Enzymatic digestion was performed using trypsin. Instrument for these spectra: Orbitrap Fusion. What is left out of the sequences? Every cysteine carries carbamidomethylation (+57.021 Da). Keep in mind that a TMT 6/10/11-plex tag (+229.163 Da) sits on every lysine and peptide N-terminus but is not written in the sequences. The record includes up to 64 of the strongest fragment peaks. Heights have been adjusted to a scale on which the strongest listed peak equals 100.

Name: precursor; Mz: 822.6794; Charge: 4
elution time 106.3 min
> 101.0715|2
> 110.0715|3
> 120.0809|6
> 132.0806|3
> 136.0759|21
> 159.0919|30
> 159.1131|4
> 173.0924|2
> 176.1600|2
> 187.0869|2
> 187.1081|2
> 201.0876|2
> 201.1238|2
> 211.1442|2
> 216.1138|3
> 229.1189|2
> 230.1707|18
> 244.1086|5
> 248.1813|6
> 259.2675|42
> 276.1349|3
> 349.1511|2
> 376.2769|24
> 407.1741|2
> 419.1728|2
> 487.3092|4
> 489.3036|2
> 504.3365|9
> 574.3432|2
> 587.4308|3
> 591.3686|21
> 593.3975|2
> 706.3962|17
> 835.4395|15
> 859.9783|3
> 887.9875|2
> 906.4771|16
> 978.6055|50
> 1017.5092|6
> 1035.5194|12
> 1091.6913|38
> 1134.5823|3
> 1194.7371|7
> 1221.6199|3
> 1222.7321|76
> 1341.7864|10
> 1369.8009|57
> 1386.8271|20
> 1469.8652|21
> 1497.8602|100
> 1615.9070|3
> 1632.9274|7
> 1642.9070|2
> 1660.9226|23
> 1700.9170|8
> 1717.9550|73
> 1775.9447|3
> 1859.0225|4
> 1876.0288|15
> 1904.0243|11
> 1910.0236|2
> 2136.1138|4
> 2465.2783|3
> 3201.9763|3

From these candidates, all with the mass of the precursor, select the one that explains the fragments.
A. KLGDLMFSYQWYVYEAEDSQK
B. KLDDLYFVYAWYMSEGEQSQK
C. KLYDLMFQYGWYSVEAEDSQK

Pick C, KLYDLMFQYGWYSVEAEDSQK. Number of matched b and y ions: 8 for A, 5 for B and 18 for C.

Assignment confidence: firm
Peak annotations: Imm-Q at 101.0715 | Imm-F at 120.0809 | Imm-Y at 136.0759 | Imm-W at 159.0919 | internal SV-CO at 159.1131 | internal EA-CO at 173.0924 | internal SV at 187.1081 | internal EA at 201.0876 | internal DL-CO at 201.1238 | internal GW-CO at 216.1138 | internal DL at 229.1189 | tag ion at 230.1707 | internal GW at 244.1086 | internal FQ at 276.1349 | internal QYG at 349.1511 | y1 at 376.2769 | internal MFQ at 407.1741 | y2-NH3 at 487.3092 | y2 at 504.3365 | y3-NH3 at 574.3432 | b1 at 587.4308 | y3 at 591.3686 | y4 at 706.3962 | y5 at 835.4395 | y6 at 906.4771 | b4 at 978.6055 | y7-H2O at 1017.5092 | y7 at 1035.5194 | b5 at 1091.6913 | y8 at 1134.5823 | a6 at 1194.7371 | y9 at 1221.6199 | b6 at 1222.7321 | b7 at 1369.8009 | a8 at 1469.8652 | b8 at 1497.8602 | a9 at 1632.9274 | b9-H2O at 1642.9070 | b9 at 1660.9226 | b10-NH3 at 1700.9170 | b10 at 1717.9550 | a11 at 1876.0288 | b11 at 1904.0243 | b13-H2O at 2136.1138